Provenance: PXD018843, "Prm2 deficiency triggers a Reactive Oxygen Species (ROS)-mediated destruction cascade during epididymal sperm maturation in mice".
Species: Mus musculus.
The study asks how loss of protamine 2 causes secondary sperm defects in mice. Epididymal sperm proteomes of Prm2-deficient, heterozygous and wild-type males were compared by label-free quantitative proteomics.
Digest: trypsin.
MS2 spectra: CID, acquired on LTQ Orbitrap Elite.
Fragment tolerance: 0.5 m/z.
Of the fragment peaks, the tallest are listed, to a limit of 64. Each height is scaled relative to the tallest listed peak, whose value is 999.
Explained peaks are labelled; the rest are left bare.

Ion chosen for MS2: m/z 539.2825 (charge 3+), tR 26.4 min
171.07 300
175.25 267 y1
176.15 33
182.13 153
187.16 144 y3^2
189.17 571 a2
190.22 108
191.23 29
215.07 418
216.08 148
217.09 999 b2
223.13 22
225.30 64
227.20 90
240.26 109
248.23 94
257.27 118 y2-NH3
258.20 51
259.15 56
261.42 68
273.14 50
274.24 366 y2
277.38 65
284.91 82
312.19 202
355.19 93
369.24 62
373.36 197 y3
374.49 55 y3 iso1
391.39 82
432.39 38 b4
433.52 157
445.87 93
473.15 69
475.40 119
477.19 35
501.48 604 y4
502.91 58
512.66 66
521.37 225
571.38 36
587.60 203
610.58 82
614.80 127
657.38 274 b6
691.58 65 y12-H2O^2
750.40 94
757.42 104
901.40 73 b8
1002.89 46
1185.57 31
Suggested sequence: SESKPQEDTLQVVR [firm]
Molecular formula: C67H114N20O26 | Calculated monoisotopic mass: 1614.8213 Da | Mass error: +2.7 ppm | Intensity explained: 49% | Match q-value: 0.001 | Protein: Testis-specific serine/threonine-protein kinase 1 (Tssk1b, Q61241) | Location: 324-337 | Measured neutral mass: 1614.826 Da